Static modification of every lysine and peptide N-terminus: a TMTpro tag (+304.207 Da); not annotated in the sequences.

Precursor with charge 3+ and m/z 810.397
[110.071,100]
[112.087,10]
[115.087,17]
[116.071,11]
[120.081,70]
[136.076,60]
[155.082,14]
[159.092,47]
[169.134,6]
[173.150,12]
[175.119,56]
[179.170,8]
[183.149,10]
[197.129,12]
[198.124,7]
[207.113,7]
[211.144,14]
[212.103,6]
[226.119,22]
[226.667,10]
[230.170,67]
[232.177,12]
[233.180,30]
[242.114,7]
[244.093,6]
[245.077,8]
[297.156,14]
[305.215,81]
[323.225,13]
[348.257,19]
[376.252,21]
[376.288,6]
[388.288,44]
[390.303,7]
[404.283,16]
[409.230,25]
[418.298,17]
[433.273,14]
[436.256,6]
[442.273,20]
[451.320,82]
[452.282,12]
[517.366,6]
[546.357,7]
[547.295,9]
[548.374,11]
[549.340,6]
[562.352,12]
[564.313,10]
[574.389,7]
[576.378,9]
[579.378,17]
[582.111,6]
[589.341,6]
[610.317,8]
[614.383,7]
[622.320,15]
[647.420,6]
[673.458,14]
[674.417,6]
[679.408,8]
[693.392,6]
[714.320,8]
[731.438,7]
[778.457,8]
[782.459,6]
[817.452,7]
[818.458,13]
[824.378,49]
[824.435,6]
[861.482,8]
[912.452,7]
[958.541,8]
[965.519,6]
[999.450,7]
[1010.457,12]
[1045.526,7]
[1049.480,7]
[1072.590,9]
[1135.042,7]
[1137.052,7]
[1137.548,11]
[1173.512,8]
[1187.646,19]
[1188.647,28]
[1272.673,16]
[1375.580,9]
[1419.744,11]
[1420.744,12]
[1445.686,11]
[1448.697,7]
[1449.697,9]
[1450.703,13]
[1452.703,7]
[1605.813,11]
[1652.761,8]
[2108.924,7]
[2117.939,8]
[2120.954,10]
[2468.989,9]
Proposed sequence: AMDSDWFAENYMGRK
Assignment confidence: very high
Competing matches: none
Modified residues: only the fixed ones
Theoretical neutral mass: 2428.1801 Da
Intensity explained: 34%
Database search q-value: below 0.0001
Organism: Homo sapiens
Stretches of unproven order: M2-D3, S4-D5, A8-E9, Y11-R14
Fragment matches: 451.320 y1+, 958.541 y5+, 1072.590 y6+, 1272.673 y8+, 1419.744 y9+, 1605.813 y10+, 376.252 b1+, 622.320 b3+, 824.378 b5+, 1010.457 b6+, 647.420 y3-NH3+, 778.457 y4-NH3+, 348.257 a1+, 112.087 Imm-R-NH3, 120.081 Imm-F, 136.076 Imm-Y, 159.092 Imm-W, 305.215 cleaved tag, 1420.744 y9+ iso1

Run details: Material from Homo sapiens was analysed. Conditions of this sample: strain: LNCaP; material: nuclear lysate. Enzyme: trypsin. Peptides were fragmented with HCD and the spectra were recorded on Orbitrap Exploris 480.